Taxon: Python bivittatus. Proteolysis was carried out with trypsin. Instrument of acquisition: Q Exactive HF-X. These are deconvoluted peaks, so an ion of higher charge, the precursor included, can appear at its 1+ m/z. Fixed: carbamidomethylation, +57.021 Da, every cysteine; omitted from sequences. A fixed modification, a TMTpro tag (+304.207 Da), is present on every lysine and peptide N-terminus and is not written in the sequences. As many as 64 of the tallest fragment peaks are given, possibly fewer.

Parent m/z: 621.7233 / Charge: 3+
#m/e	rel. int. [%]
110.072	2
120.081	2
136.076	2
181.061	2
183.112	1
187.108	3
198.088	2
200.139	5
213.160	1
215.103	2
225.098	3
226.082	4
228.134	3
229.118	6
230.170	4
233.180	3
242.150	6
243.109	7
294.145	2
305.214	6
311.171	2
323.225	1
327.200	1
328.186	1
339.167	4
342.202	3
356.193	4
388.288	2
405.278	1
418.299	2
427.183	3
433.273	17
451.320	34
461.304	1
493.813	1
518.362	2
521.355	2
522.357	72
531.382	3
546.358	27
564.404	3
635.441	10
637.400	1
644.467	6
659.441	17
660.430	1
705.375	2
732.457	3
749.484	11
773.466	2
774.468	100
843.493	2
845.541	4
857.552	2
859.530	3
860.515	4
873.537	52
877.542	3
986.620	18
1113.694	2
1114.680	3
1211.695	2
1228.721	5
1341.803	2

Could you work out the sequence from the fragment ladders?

The precursor sits at m/z 621.7233 with charge 3+, so the neutral mass is 1862.148 Da.

In the y series, reading runs from the C-terminus and begins at water plus a proton (19.018):
y1 451.320: +432.302 = K(+304.21)
y2 522.357: +71.037 = A
y3 635.441: +113.084 = L/I
y4 749.484: +114.043 = N
y5 877.542: +128.058 = Q
Subtract the last y ion from the whole peptide (MH+): 985.61 = a gap of unknown composition

b series, reading in from the N-terminus, initial value a proton (1.007):
b1 433.273: +432.266 = Q with the terminal +304.21
b2 546.358: +113.085 = L/I
b3 659.441: +113.083 = L/I
b4 774.468: +115.027 = D
b5 873.537: +99.069 = V
b6 986.620: +113.083 = L/I
b7 1114.680: +128.060 = Q
b8 1228.721: +114.041 = N
b9 1341.803: +113.082 = L/I
Gap between the last b ion and the whole peptide (MH+, less water): 503.34 = maybe A + K(+304.21); order not shown

The peptide matched here is QIIDVLQNIAK; its mass is calculated as 1862.149 Da. The masses do not tell L from I, so that choice is not read from the ladders.

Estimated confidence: 99%
Peak assignments: 187.108 internal-DV-28 | 200.139 internal-NI-28 | 213.160 internal-VL | 215.103 internal-DV | 228.134 internal-NI | 229.118 internal-ID | 242.150 internal-LQ | 243.109 internal-QN | 305.214 tag ion | 328.186 internal-IDV | 342.202 internal-IID | 356.193 internal-LQN | 405.278 a1 | 433.273 b1 | 451.320 y1 | 518.362 a2 | 522.357 y2 | 546.358 b2 | 635.441 y3 | 659.441 b3 | 732.457 y4-17 | 749.484 y4 | 774.468 b4 | 845.541 a5 | 860.515 y5-17 | 873.537 b5 | 877.542 y5 | 986.620 b6 | 1114.680 b7 | 1211.695 b8-17 | 1228.721 b8 | 1341.803 b9